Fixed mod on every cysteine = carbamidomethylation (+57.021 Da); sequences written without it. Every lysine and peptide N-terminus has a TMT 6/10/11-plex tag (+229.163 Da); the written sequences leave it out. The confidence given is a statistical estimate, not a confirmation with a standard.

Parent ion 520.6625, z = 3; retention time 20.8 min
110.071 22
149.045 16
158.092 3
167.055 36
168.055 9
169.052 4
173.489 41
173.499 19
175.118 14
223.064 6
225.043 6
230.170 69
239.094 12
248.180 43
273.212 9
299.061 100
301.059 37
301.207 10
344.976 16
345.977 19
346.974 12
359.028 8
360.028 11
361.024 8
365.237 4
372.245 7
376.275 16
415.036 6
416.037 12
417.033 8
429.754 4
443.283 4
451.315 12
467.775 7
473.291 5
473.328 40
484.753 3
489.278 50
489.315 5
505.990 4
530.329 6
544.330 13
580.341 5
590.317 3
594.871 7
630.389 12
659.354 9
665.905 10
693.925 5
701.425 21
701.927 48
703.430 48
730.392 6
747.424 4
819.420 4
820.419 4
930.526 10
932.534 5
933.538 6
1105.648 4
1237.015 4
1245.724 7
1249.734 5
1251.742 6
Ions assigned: 376.275: y1 +K; 473.328: y2 +P; 451.315: y4^2 +AK; 594.871: y7^2 +TGE; 630.389: y8^2 +A; 301.207: b1 +A; 372.245: b2 +A; 473.291: b3 +T; 659.354: b5 +GE; 730.392: b6 +A; 544.330: b7^2 +K; 273.212: a1; 230.170: cleaved tag
Proposed sequence: AATGEAKPK
Certainty: high
Mods: only the fixed ones
Theoretical neutral mass: 1558.9651 Da
Share of listed intensity explained: 22%
Bonds covered: 7 of 8
Order not shown by the fragments: G4-E5

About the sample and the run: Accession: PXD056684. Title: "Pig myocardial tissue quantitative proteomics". Sample from Sus scrofa domesticus. Sample details: strain: Large White; material: myocardial tissue. The protease used was trypsin. Recorded with HCD fragmentation (instrument: Orbitrap Fusion).